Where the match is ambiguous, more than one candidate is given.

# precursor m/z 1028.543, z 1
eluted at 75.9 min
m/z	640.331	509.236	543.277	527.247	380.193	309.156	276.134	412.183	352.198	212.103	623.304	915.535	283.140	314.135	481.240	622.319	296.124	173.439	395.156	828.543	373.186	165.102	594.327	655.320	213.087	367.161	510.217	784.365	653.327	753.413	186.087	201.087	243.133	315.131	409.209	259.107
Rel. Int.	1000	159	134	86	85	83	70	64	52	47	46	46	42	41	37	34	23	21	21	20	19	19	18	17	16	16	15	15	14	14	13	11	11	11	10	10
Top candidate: FQIPPNAEL
Confidence: 90%
Next best: PESAAALIAW, 5%
Modified residues: none | Explained intensity: 78% | Bond coverage: 3 of 8 | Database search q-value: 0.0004 | Organism: Homo sapiens | Precursor neutral mass: 1027.536 Da
Peak annotations for the leading candidate:
640.33: y6
509.24: int PPNAE
543.28: y5
380.19: int PPNA
309.16: int PPN
276.13: b2
412.18: int PNAE
212.10: int PN
623.30: y6-17
283.14: int PNA
622.32: y6-18
753.41: y7
186.09: int NA
201.09: int AE
243.13: y2-18
315.13: int NAE

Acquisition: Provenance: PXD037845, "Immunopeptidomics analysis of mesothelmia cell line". Derived from Homo sapiens. No protease was added before measurement. Measured on Orbitrap Fusion.